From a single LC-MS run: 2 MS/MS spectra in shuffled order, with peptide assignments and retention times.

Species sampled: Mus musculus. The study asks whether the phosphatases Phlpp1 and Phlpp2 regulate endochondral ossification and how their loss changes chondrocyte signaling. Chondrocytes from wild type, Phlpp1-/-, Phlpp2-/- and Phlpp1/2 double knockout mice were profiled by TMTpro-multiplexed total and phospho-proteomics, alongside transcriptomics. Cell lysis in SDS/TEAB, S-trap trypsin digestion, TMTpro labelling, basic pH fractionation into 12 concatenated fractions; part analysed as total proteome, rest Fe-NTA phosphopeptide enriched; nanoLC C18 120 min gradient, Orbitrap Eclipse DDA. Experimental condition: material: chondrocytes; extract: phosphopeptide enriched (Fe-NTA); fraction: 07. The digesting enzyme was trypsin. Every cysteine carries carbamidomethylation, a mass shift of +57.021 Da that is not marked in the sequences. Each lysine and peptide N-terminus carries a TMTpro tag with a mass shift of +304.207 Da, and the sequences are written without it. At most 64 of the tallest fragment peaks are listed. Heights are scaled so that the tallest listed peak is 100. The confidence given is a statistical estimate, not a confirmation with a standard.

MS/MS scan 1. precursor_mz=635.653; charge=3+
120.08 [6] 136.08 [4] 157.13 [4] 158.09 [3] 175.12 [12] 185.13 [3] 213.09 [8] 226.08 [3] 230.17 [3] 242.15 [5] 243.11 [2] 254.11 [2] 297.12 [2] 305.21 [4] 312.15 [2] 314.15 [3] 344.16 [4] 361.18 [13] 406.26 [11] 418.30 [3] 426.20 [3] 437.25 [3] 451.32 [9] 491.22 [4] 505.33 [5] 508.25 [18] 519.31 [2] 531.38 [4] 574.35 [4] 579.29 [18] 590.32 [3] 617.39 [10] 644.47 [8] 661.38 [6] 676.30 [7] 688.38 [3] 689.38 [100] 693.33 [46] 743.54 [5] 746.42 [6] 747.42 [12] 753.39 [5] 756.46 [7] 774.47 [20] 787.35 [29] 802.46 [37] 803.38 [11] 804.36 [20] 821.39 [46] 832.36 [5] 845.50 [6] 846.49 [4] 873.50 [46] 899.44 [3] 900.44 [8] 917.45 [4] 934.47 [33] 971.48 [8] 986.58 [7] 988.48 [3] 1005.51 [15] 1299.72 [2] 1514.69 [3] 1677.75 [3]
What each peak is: [(120.08, "F immonium"), (157.13, "LA-28 internal"), (158.09, "y1-17"), (175.12, "y1"), (185.13, "LA internal"), (242.15, "LQ internal"), (243.11, "QN internal"), (305.21, "intact tag"), (314.15, "QNA internal"), (344.16, "y3-17"), (361.18, "y3"), (406.26, "b1"), (491.22, "y4-17"), (505.33, "b2"), (508.25, "y4"), (574.35, "b3-98"), (579.29, "y5"), (676.30, "y6-17"), (689.38, "b4-98"), (693.33, "y6"), (787.35, "b4"), (802.46, "b5-98"), (803.38, "y7-18"), (804.36, "y7-17"), (821.39, "y7"), (873.50, "b6-98"), (900.44, "b5"), (917.45, "y8-17"), (934.47, "y8"), (971.48, "b6"), (986.58, "b7-98"), (988.48, "y9-17"), (1005.51, "y9"), (1299.72, "b10-98")]
Shortlist:
  TVS[Phospho]DLALQNAFGER: 0.99
Recorded at 100.8 min

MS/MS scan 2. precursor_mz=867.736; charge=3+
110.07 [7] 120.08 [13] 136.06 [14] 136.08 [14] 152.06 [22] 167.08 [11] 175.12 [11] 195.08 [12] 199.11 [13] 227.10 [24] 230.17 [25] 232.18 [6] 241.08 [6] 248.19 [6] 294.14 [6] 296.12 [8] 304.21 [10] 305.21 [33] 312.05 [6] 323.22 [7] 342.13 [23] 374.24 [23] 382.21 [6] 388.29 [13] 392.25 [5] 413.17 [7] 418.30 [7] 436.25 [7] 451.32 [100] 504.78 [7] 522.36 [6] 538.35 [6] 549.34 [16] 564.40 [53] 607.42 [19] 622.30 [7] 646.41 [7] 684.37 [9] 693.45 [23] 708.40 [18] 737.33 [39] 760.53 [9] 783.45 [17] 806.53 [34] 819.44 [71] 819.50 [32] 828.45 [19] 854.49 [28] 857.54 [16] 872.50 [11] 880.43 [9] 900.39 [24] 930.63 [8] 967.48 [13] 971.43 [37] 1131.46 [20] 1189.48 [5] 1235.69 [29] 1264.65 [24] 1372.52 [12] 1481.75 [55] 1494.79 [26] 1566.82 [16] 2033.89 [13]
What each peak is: [(136.08, "Y immonium"), (305.21, "intact tag"), (392.25, "b1"), (451.32, "y1"), (564.40, "y2"), (622.30, "b3"), (693.45, "y3"), (737.33, "b4"), (806.53, "y4"), (900.39, "b5"), (971.43, "b6"), (1131.46, "b7"), (1372.52, "b10-98")]
Shortlist:
  SDDDYACGDS[Phospho]PEVLELK: 0.99
Recorded at 93.8 min